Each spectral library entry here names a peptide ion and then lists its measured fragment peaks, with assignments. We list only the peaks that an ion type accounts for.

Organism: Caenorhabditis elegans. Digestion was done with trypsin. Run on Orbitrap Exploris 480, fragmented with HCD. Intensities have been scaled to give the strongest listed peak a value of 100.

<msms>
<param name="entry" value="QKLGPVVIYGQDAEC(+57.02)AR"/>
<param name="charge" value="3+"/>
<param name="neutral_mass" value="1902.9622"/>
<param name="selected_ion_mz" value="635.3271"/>
<productMz>136.075 175.118 353.221 361.729 389.157 406.183 416.168 535.224 606.260 606.370 623.384 704.449 705.434 721.293 722.451 817.532 818.518 832.329 835.525 849.352 889.357 906.369 1069.439 1182.528</productMz>
<rel_int>86 14 20 15 12 13 11 24 40 12 10 21 34 47 36 24 24 10 13 18 14 100 62 13</rel_int>
<label>"imm. Y" "y1" "b3-NH3" "b7^2" "y3-NH3" "y3" "y7-H2O^2" "y4" "y5" "b6-NH3" "b6" "b7-H2O" "b7-NH3" "y6" "b7" "b8-H2O" "b8-NH3" "y7-NH3" "b8" "y7" "y8-NH3" "y8" "y9" "y10"</label>
</msms>
Estimated probability: 0.99

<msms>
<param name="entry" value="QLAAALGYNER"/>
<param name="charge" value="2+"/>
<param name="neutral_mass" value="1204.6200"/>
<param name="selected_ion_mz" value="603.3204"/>
<productMz>136.075 175.119 214.154 224.138 242.149 295.176 296.158 313.186 366.212 367.195 438.235 594.310 594.804 638.285 751.368 822.406 893.441 964.477</productMz>
<rel_int>20 27 42 18 26 8 33 15 9 28 13 44 39 70 57 54 43 100</rel_int>
<label>"imm. Y" "y1" "a2" "b2-H2O" "b2" "b3-H2O" "b3-NH3" "b3" "b4-H2O" "b4-NH3" "b5-NH3" "p-H2O^2" "p-NH3^2" "y5" "y6" "y7" "y8" "y9"</label>
</msms>
Estimated probability: 0.90

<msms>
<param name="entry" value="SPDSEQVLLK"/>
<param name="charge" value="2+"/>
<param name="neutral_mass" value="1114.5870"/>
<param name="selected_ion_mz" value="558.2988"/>
<productMz>129.102 130.085 147.112 157.096 185.091 213.086 260.195 282.106 300.118 373.279 472.346 505.777 514.782 600.406 743.314 816.478 931.504</productMz>
<rel_int>42 21 51 71 42 43 28 9 24 16 8 15 100 10 13 45 79</rel_int>
<label>"y1-H2O" "y1-NH3" "y1" "a2" "b2" "int. PD" "y2" "b3-H2O" "b3" "y3" "y4" "y9-H2O^2" "y9^2" "y5" "b7" "y7" "y8"</label>
</msms>
Estimated probability: 0.99

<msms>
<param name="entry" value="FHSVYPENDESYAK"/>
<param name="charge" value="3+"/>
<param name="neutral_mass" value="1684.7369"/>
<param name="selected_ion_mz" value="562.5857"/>
<productMz>120.080 129.102 130.086 136.075 147.112 218.149 285.133 453.225 468.243 471.232 518.216 597.285 606.304 616.283 634.297 712.316 826.360 937.396 938.381</productMz>
<rel_int>33 42 26 95 46 36 45 30 28 40 15 24 16 20 100 32 52 16 17</rel_int>
<label>"imm. F" "y1-H2O" "y1-NH3" "imm. Y" "y1" "y2" "b2" "b4-H2O" "y4" "b4" "y9-NH3^2" "y5" "a5" "b5-H2O" "b5" "y6" "y7" "y8-H2O" "y8-NH3"</label>
</msms>
Estimated probability: 0.99

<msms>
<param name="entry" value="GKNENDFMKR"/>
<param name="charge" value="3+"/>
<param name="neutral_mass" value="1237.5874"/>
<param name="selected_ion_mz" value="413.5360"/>
<productMz>120.080 169.096 175.118 186.124 216.097 226.081 244.092 291.164 303.213 348.680 405.697 407.862 417.221 434.251 461.213 470.220 518.725 527.240 581.317 641.256 658.273 696.343 810.385</productMz>
<rel_int>100 24 57 41 23 21 28 35 52 16 23 14 11 73 27 23 18 63 23 12 19 19 40</rel_int>
<label>"imm. F" "b2-NH3" "y1" "b2" "int. NE-CO" "int. NE-H2O" "int. NE" "y4^2" "y2" "y5^2" "y6^2" "p-NH3^3" "y3-NH3" "y3" "y7-H2O^2" "y7^2" "y8-NH3^2" "y8^2" "y4" "b6-NH3" "b6" "y5" "y6"</label>
</msms>
Estimated probability: 0.99